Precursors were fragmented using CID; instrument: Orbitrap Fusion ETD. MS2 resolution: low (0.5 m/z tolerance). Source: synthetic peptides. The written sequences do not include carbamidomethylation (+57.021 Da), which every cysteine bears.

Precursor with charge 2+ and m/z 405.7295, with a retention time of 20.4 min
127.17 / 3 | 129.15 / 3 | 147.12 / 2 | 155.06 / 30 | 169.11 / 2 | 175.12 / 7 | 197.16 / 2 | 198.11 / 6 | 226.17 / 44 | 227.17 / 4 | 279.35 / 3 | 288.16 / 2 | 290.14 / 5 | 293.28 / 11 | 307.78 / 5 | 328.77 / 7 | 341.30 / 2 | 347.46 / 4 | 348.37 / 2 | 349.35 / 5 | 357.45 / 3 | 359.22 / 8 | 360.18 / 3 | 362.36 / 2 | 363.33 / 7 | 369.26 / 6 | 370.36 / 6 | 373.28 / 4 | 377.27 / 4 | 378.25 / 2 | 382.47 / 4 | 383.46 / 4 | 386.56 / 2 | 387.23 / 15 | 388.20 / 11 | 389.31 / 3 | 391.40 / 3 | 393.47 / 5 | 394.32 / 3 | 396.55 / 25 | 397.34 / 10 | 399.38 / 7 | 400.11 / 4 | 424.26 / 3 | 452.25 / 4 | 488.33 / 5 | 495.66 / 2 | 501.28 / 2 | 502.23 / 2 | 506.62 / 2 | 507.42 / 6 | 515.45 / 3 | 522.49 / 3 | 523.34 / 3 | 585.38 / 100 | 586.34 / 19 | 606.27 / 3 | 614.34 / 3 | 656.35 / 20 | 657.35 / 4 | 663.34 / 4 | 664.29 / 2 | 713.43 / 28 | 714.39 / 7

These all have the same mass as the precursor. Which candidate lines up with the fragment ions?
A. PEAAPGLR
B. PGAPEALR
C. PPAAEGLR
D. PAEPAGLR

PGAPEALR, listed as B.

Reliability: secure
Annotated peaks: 127.17 is a2; 155.06 is b2; 175.12 is y1; 198.11 is a3; 226.17 is b3; 288.16 is y2; 293.28 is y5++; 359.22 is y3; 360.18 is y3 isotope; 396.55 is prec-H2O++; 452.25 is b5; 488.33 is y4; 585.38 is y5; 586.34 is y5 isotope; 656.35 is y6; 657.35 is y6 isotope; 713.43 is y7; 714.39 is y7 isotope